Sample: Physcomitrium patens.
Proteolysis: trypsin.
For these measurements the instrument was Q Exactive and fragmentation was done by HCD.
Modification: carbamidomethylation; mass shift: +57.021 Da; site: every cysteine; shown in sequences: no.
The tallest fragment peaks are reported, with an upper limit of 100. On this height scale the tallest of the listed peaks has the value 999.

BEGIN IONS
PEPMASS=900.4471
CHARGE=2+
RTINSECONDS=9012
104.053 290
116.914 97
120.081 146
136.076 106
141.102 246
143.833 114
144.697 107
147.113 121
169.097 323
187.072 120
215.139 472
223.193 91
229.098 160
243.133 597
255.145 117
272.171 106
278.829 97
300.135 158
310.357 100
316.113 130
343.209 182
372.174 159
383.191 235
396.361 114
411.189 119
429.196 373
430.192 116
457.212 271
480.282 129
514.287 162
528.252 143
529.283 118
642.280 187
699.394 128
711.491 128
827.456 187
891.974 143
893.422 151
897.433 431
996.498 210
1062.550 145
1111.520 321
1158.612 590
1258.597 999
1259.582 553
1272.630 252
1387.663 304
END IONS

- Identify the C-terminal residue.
  Arginine (R).

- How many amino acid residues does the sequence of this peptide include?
  16 residues long.

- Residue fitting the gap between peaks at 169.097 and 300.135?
  Measured gap 131.038 versus residue mass 131.040: a match to methionine (M).

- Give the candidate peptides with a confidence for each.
  APMIDNPAYQGIWAPR 0.99

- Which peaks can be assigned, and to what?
  104.053 M immonium | 136.076 Y immonium | 141.102 a2 | 169.097 b2 | 255.145 y2-NH3 | 272.171 y2 | 300.135 b3 | 343.209 y3 | 457.212 internal PMID | 528.252 b5 | 529.283 y4 | 642.280 b6 | 699.394 y6 | 827.456 y7 | 1158.612 y10 | 1272.630 y11 | 1387.663 y12
Further peaks fit a co-eluting peptide: IEEGIFDVSNESYGIK/2 at m/z 900.44, with 147.113 y1 | 243.133 b2 | 372.174 b3 | 429.196 b4 | 480.282 y4 | 897.433 y8 | 996.498 y9 | 1111.520 y10 | 1258.597 y11